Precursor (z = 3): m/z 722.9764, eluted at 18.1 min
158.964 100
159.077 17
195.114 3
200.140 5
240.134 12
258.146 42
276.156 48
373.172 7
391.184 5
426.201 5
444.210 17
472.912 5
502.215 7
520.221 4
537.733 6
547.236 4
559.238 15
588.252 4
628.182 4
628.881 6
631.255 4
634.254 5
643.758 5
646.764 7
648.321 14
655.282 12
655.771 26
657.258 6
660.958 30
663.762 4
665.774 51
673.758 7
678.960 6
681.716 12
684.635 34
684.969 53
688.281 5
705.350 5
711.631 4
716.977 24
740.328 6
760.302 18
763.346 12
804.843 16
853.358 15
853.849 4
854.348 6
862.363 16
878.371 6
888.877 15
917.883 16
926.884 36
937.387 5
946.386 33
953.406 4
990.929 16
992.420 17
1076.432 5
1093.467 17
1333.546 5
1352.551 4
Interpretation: DAKEDEKEETNDDKEDEK
How sure: confident
Elemental formula: C85H135N23O43; Calculated mass: 2165.9084 Da; Mass error: -0.5 ppm; Cleavages seen: 14 of 17; Observed mass: 2165.907 Da
Marked peaks: a2 = 159.077, int AK = 200.140, y2-H2O = 258.146, y2 = 276.156, y3-H2O = 373.172, y3 = 391.184, b4-H2O = 426.201, b4 = 444.210, y4-H2O = 502.215, y4 = 520.221, b9++ = 537.733, y9++ = 547.236, b5 = 559.238, b10++ = 588.252, y5 = 648.321, y16+++ = 660.958, y17+++ = 684.635, y17+++ iso1 = 684.969, b6 = 688.281, parent-H2O+++ = 716.977, y12++ = 740.328, b13++ = 760.302, y6 = 763.346, y13++ = 804.843, y14-H2O++ = 853.358, y14-NH3++ = 853.849, y14-NH3++ iso1 = 854.348, y14++ = 862.363, y7 = 878.371, b15++ = 888.877, y15-H2O++ = 917.883, y15++ = 926.884, b16-H2O++ = 937.387, b16++ = 946.386, y16++ = 990.929, y8 = 992.420, y9-NH3 = 1076.432, y9 = 1093.467, y11-H2O = 1333.546

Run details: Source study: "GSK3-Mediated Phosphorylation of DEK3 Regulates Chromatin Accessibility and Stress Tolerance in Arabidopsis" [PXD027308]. The analysed material came from Arabidopsis thaliana. Experimental condition: material: seedling nuclei; time: 10 days old; treatment: GFP immunoprecipitation; extract: anti-GFP pull-down of cross-linked nuclear extract. Cleavage enzyme: trypsin. MS/MS on Q Exactive, fragmentation by HCD.